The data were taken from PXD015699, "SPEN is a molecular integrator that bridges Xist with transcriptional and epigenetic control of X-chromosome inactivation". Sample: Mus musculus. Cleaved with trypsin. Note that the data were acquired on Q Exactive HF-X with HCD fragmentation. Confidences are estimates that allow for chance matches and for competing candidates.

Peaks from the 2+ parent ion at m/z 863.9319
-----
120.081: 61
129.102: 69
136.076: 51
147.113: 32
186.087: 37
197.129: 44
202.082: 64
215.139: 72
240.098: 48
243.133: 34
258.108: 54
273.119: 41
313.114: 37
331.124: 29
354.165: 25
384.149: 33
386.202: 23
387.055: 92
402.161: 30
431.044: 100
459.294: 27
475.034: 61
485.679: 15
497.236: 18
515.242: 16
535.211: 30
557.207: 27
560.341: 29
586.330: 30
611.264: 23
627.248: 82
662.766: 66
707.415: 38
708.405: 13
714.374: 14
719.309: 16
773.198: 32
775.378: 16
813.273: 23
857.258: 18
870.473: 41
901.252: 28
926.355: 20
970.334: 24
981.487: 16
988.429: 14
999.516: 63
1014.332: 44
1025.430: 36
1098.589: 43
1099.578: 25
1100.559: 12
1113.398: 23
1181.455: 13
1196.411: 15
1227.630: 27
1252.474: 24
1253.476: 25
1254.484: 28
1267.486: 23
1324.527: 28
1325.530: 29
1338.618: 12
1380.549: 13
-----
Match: ELEQEVEYFTGALAK
Reliability: 99%
Formula: C78H119N17O27; Error: +1.8 ppm; Bond coverage: 9 of 14; Protein: DNA oxidative demethylase ALKBH2 (Alkbh2, Q6P6J4); Location: 62-76; Organism: Mus musculus; Order not shown by the fragments: E1-L2, E3-Q4, G11-A14
Peak identities: 147.11 (y1) | 459.29 (y5) | 560.34 (y6) | 707.42 (y7) | 870.47 (y8) | 999.52 (y9) | 1098.59 (y10) | 1227.63 (y11) | 243.13 (b2) | 129.10 (y1-H2O) | 354.17 (b3-H2O) | 611.26 (b5-H2O) | 215.14 (a2) | 120.08 (F immonium) | 136.08 (Y immonium)